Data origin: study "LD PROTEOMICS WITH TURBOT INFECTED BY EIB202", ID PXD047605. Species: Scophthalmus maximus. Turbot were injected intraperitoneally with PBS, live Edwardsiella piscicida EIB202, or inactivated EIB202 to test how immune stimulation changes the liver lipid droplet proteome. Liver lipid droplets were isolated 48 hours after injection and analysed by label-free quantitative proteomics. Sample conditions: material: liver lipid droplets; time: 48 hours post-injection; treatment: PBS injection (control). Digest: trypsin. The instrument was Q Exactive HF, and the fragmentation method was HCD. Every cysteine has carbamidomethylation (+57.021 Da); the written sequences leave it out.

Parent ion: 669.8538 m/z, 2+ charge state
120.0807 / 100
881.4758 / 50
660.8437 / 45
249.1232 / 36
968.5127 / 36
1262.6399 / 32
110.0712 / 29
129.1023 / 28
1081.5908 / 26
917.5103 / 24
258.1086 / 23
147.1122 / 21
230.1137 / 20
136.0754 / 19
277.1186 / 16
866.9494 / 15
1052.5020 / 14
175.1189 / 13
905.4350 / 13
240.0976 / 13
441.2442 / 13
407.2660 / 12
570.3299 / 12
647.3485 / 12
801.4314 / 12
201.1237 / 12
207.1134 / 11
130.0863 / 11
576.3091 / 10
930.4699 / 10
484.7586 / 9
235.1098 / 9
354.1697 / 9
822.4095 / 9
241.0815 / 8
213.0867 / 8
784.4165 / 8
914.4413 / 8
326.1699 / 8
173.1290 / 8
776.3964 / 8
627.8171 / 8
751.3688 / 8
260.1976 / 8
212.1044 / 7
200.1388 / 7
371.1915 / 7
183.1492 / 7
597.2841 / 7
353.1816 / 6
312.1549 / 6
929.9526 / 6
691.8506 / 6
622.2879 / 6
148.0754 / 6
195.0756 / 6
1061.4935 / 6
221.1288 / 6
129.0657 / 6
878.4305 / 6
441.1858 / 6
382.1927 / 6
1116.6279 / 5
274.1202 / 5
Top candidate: QEISPDVYFIK
Estimated confidence: confident
Elemental formula: C63H95N13O19
Precursor mass error: +4.7 ppm
Share of listed intensity explained: 58%
Neutral mass: 1337.693 Da
Residues the ladder does not order: Q1-E2, D6-V7
Marked peaks: 120.0807 is immonium F | 129.1023 is y1-H2O | 130.0863 is y1-NH3 | 136.0754 is immonium Y | 147.1122 is y1 | 173.1290 is int IS-CO | 201.1237 is int IS | 213.0867 is int PD | 230.1137 is a2 | 240.0976 is b2-H2O | 241.0815 is b2-NH3 | 258.1086 is b2 | 260.1976 is y2 | 312.1549 is int PDV | 353.1816 is b3-H2O | 354.1697 is b3-NH3 | 371.1915 is b3 | 407.2660 is y3 | 441.2442 is y7(2+) | 484.7586 is y8(2+) | 570.3299 is y4 | 622.2879 is int PDVYF | 660.8437 is parent-H2O(2+) | 751.3688 is b7-H2O | 784.4165 is y6 | 881.4758 is y7 | 968.5127 is y8 | 1061.4935 is b9-H2O | 1081.5908 is y9
Further peaks fit a co-eluting peptide: FSQMLHPIFEEASNTVR/3 at m/z 669.33, with 175.1189 is y1 | 235.1098 is b2 | 576.3091 is y5 | 647.3485 is y6 | 905.4350 is y8 | 1052.5020 is y9 | 1262.6399 is y11